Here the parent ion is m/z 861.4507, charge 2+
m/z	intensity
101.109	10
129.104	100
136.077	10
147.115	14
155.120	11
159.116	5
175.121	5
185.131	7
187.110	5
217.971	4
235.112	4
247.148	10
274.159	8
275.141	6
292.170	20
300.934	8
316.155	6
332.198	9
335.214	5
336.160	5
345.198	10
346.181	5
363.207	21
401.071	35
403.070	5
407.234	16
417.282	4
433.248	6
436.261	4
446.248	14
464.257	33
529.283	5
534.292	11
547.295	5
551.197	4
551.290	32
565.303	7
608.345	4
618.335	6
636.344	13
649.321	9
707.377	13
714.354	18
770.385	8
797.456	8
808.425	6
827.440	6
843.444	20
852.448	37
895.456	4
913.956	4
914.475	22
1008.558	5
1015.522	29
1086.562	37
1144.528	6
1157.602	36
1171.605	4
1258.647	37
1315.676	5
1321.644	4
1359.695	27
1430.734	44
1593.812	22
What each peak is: a1 101.109; y1-H2O 129.104; imm. Y 136.077; y1 147.115; YA internal 235.112; b2-H2O 274.159; b2-NH3 275.141; b2 292.170; a3 335.214; YAT internal 336.160; b3-H2O 345.198; b3-NH3 346.181; b3 363.207; y3 407.234; a4 436.261; b4-H2O 446.248; b4 464.257; b5-H2O 547.295; y5 551.290; b5 565.303; a6 608.345; b6-H2O 618.335; b6 636.344; b7 707.377; y6 714.354; b8 808.425; y7 827.440; prec-H2O^2 852.448; b9 895.456; y8 914.475; b10 1008.558; y9 1015.522; y10 1086.562; y11 1157.602; b11 1171.605; b12 1258.647; b13 1315.676; y13 1359.695; y14 1430.734; y15 1593.812
Rank 1: KYATTAATSLYSGPYK (confidence 0.99)
PTMs: none
Monoisotopic mass: 1720.8672 Da
Mass error: +11.4 ppm
Explained intensity: 78%
Backbone bonds with an ion: 14 of 15

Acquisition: Sample details: material: bacterial cells; medium: meat simulation medium; time: exponential growth phase. Cleavage enzyme: trypsin. Spectra were recorded on Q Exactive HF-X using HCD fragmentation.